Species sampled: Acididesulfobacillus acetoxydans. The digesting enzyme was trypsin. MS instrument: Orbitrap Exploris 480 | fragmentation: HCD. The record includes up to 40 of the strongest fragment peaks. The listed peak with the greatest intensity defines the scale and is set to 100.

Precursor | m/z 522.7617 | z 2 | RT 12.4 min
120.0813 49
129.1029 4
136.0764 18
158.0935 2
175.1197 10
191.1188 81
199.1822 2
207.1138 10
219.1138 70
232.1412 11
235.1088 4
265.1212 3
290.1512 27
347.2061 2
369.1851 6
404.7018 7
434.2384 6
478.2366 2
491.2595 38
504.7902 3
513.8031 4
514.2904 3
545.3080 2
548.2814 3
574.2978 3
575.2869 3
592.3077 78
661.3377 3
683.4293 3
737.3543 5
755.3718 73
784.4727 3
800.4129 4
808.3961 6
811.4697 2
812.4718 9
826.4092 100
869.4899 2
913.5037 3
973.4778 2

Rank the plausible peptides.
1. AFAYTGSTAR (confidence 0.99)

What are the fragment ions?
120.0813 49 imm. F
129.1029 4 ?
136.0764 18 imm. Y
158.0935 2 y1-NH3
175.1197 10 y1
191.1188 81 a2
199.1822 2 ?
207.1138 10 internal-AY-CO
219.1138 70 b2
232.1412 11 ?
235.1088 4 internal-AY
265.1212 3 internal-YT
290.1512 27 b3
347.2061 2 y3
369.1851 6 y7-H2O++
404.7018 7 y8-H2O++
434.2384 6 y4
478.2366 2 y9-H2O++
491.2595 38 y5
504.7902 3 ?
513.8031 4 ?
514.2904 3 ?
545.3080 2 ?
548.2814 3 ?
574.2978 3 y6-H2O
575.2869 3 y6-NH3
592.3077 78 y6
661.3377 3 ?
683.4293 3 ?
737.3543 5 y7-H2O
755.3718 73 y7
784.4727 3 ?
800.4129 4 ?
808.3961 6 y8-H2O
811.4697 2 ?
812.4718 9 ?
826.4092 100 y8
869.4899 2 ?
913.5037 3 ?
973.4778 2 y9

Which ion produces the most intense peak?
Ion: y8. m/z: 826.4092. Corresponds to the last 8 residues (AYTGSTAR), charge 1+.